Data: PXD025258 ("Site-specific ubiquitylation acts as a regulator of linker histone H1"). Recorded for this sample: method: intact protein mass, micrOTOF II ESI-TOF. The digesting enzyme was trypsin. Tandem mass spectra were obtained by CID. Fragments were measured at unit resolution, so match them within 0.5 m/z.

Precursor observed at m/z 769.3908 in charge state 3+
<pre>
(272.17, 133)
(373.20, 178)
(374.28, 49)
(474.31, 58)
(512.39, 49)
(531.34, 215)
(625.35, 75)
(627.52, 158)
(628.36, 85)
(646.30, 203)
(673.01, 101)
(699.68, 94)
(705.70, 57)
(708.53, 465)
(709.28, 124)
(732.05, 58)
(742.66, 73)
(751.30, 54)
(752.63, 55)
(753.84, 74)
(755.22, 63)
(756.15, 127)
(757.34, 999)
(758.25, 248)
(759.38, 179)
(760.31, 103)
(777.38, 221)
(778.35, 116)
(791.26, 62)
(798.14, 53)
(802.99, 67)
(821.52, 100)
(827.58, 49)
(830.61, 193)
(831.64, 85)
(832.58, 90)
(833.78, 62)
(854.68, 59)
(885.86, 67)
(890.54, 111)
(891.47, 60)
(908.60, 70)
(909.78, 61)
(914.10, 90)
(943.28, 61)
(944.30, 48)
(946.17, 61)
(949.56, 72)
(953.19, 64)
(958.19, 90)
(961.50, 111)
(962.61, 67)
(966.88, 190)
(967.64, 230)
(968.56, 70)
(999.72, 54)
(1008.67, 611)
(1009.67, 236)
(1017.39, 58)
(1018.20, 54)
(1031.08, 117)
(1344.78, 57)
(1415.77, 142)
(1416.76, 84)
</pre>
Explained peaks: 272.17 -> y2 | 373.20 -> y3 | 474.31 -> y4 | 531.34 -> y5 | 646.30 -> y6 | 777.38 -> y7 | 890.54 -> y8 | 961.50 -> y9 | 512.39 -> b5 | 625.35 -> b6 | 1344.78 -> b13 | 673.01 -> b13^2 | 1415.77 -> b14 | 708.53 -> b14^2 | 830.61 -> b16^2 | 966.88 -> b19^2 | 1031.08 -> y20-H2O^2 | 699.68 -> b14-H2O^2 | 756.15 -> b15-H2O^2 | 821.52 -> b16-H2O^2 | 958.19 -> b19-H2O^2 | 1008.67 -> b20-H2O^2 | 374.28 -> y3 iso1 | 778.35 -> y7 iso1 | 891.47 -> y8 iso1 | 962.61 -> y9 iso1 | 1416.76 -> b14 iso1
Assignment: IIGIDLGTTNSC[+57.0215]VAIMDGTTPR via the M+1 peak 90%
Monoisotopic mass: 2304.1454 Da; Neutral mass: 2305.151 Da (M+1 peak); Residues whose order the peaks leave open: I1-D5, G7-V13, P21-R22